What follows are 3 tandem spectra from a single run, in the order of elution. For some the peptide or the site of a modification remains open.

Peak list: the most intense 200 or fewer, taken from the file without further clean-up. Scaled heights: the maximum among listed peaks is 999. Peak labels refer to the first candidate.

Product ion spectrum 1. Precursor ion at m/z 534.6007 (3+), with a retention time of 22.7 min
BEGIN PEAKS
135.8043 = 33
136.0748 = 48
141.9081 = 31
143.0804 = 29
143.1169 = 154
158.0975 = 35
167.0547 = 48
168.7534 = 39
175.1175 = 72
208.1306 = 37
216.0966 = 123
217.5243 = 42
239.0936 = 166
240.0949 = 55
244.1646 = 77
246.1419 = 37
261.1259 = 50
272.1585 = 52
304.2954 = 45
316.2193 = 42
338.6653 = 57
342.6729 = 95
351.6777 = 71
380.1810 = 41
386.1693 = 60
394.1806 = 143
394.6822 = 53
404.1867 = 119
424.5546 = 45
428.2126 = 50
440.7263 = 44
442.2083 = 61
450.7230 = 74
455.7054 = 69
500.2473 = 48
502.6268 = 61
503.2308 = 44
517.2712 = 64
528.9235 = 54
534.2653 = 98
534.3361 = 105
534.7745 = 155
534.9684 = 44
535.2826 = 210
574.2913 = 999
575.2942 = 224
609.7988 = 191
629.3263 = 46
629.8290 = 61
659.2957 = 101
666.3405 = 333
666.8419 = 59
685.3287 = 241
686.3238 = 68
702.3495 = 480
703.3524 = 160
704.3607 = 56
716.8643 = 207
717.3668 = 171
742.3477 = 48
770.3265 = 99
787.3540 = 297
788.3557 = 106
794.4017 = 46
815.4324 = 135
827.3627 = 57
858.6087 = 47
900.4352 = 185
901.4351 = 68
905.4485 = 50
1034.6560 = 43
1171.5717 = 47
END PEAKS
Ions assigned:
y1 +R 175.12
y3 +ND 404.19
y4 +L 517.27
y5 +G 574.29
y6 +Q 702.35
y6++ 351.68
y7 +L 815.43
y10++ +K[Carbamidomethyl]EQ 629.33
b2 +TN 216.10
b5 +EK[Carbamidomethyl]E 659.30
b6 +Q 787.35
b6++ 394.18
b7 +L 900.44
b7++ 450.72
y4-NH3 500.25
y6-NH3 685.33
y6-H2O++ 342.67
b6-NH3 770.33
b7-NH3++ 442.21
precursor-NH3+++ 528.92
b6++ M+1 394.68
y5 M+1 575.29
y10++ M+1 629.83
y6 M+1 703.35
y6 M+2 704.36
b6 M+1 788.36
b7 M+1 901.44
Suggested sequence: TNEK[Carbamidomethyl]EQLQGLNDR
Est. probability: 0.40
Runners-up: TNEKE[Carbamidomethyl]QLQGLNDR, 0.30

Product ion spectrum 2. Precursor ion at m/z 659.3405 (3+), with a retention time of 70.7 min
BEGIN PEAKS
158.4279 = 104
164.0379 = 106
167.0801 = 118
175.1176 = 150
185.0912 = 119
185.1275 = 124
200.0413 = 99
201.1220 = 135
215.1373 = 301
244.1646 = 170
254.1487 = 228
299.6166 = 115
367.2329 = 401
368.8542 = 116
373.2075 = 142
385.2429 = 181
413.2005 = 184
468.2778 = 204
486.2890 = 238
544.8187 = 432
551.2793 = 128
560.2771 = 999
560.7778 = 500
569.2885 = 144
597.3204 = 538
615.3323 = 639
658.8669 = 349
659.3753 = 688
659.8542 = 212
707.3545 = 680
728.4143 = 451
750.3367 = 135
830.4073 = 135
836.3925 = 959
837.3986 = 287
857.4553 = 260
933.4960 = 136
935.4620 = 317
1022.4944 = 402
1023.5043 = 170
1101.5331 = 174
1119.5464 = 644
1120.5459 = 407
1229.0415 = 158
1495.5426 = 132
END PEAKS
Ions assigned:
y6 707.35
y7 +E 836.39
y8 +V 935.46
y9 +S 1022.49
y10 +P 1119.55
y10++ 560.28
b3 +[Carbamidomethyl]-ITL 385.24
b4 +T 486.29
b5 +E 615.33
b6 +I 728.41
b7 +E 857.46
y10-H2O 1101.53
b2-H2O 254.15
b3-H2O 367.23
b4-H2O 468.28
b5-H2O 597.32
a2 244.16
int. PS-H2O 167.08
int. PS 185.09
int. TL 215.14
int. EPSV 413.20
y10++ M+1 560.78
y7 M+1 837.40
y9 M+1 1023.50
y10 M+1 1120.55
Suggested sequence: [Carbamidomethyl]-ITLTEIEPSVETTTQEK
Est. probability: 0.75
Runners-up: n/a

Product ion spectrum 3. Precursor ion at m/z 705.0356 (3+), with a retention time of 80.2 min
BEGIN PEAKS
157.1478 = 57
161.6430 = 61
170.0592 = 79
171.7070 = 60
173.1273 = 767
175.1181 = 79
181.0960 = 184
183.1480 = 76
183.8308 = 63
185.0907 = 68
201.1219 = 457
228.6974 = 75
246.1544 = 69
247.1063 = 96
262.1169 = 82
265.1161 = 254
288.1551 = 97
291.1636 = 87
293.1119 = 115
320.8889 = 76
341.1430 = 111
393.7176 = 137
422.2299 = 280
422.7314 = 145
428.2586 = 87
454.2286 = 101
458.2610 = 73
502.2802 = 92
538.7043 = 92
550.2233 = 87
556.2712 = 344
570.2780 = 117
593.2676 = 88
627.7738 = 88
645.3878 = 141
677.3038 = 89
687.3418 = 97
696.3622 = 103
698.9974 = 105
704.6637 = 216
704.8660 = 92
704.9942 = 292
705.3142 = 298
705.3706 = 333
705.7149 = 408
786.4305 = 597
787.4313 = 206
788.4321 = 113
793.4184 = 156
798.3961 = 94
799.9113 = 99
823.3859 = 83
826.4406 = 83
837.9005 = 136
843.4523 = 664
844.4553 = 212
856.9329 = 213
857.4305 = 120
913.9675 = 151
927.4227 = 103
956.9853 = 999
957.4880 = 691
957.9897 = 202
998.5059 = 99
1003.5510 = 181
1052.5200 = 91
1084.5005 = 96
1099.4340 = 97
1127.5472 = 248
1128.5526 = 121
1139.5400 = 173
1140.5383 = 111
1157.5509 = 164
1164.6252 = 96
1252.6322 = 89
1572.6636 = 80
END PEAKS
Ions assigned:
y2 +SK[Carbamidomethyl] 291.16
y7 843.45
y7++ 422.23
y14++ 799.91
y16++ +GG 856.93
y18++ +SL 956.99
b2 +SL 201.12
b3 +S 288.16
b5 +LG 458.26
b12 1157.55
y7-NH3 826.44
b11-H2O 1052.52
b12-H2O 1139.54
b12-H2O++ 570.28
b13-H2O 1252.63
a2 173.13
int. PDQ 341.14
int. LPDQ 454.23
y7++ M+1 422.73
y7 M+1 844.46
y16++ M+1 857.43
y18++ M+1 957.49
y18++ M+2 957.99
b12-H2O M+1 1140.54
Suggested sequence: SLSLGGHVGFDSLPDQLVSK[Carbamidomethyl]
Est. probability: 0.20
Runners-up: SLSLGGHVGFDSLPD[Carbamidomethyl]QLVSK, 0.15

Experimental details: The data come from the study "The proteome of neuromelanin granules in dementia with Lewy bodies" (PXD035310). Species: Homo sapiens. Digested with trypsin. Instrument: Orbitrap Fusion Lumos; fragmentation: HCD.